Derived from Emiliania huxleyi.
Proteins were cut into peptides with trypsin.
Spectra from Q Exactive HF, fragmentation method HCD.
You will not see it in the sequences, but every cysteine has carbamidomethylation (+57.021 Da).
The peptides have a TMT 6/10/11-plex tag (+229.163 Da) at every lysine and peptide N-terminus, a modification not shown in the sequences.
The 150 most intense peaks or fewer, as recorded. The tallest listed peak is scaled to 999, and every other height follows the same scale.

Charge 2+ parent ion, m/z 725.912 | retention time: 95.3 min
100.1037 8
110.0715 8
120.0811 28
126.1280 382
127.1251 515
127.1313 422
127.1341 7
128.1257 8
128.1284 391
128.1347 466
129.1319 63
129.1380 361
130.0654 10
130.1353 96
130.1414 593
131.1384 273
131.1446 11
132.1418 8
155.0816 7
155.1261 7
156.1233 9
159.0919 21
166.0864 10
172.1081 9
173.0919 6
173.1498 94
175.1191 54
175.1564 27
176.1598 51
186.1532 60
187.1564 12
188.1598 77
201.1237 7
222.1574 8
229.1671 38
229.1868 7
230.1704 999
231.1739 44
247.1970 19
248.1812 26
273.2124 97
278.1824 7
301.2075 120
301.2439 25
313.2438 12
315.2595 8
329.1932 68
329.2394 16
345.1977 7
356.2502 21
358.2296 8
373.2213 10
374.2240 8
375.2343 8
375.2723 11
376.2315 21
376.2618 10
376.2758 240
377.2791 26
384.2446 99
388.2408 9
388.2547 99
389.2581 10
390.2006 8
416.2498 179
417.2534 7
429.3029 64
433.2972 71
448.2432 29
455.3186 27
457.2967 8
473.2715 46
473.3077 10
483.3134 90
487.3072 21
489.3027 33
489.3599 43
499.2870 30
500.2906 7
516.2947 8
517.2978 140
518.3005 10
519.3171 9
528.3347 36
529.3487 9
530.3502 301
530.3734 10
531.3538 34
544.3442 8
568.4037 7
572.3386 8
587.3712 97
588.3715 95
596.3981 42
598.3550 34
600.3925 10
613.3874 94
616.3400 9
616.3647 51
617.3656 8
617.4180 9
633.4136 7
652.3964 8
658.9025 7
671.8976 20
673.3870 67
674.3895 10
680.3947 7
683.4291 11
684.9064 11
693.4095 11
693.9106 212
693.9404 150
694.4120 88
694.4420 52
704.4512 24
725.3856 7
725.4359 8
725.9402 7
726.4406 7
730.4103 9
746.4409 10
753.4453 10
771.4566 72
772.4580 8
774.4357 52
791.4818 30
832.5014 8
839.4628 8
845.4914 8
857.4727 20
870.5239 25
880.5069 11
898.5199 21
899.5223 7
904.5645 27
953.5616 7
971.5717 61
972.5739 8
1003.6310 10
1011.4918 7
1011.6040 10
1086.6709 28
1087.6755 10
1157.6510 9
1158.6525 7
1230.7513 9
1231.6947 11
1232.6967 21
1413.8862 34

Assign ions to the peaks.
126.1280 (reporter), 127.1251 (reporter), 127.1313 (reporter), 127.1341 (reporter), 128.1257 (reporter), 128.1284 (reporter), 128.1347 (reporter), 129.1319 (reporter), 129.1380 (reporter), 130.1353 (reporter), 130.1414 (reporter), 131.1384 (reporter), 131.1446 (reporter), 132.1418 (reporter isotope), 159.0919 (imm W), 230.1704 (whole tag), 231.1739 (whole tag isotope), 376.2758 (y1+), 377.2791 (y1+ isotope), 388.2547 (a1+), 389.2581 (a1+ isotope), 416.2498 (b1+), 417.2534 (b1+ isotope), 433.2972 (y2+), 489.3027 (a2+), 499.2870 (b2-H2O+), 500.2906 (b2-H2O+ isotope), 517.2978 (b2+), 518.3005 (b2+ isotope), 530.3502 (y3+), 531.3538 (y3+ isotope), 598.3550 (b3-H2O+), 613.3874 (y4-CH4SO+), 616.3647 (b3+), 617.3656 (b3+ isotope), 673.3870 (b4+), 674.3895 (b4+ isotope), 693.9106 (p-CH4SO++), 694.4120 (p-CH4SO++ isotope), 746.4409 (a5+), 771.4566 (y6-CH4SO+), 772.4580 (y6-CH4SO+ isotope), 774.4357 (b5+), 857.4727 (b6-CH4SO+), 870.5239 (y7-CH4SO+), 971.5717 (y8-CH4SO+), 972.5739 (y8-CH4SO+ isotope)

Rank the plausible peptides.
- WTVGTM(+15.99)PGK | confident

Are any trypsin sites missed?
No.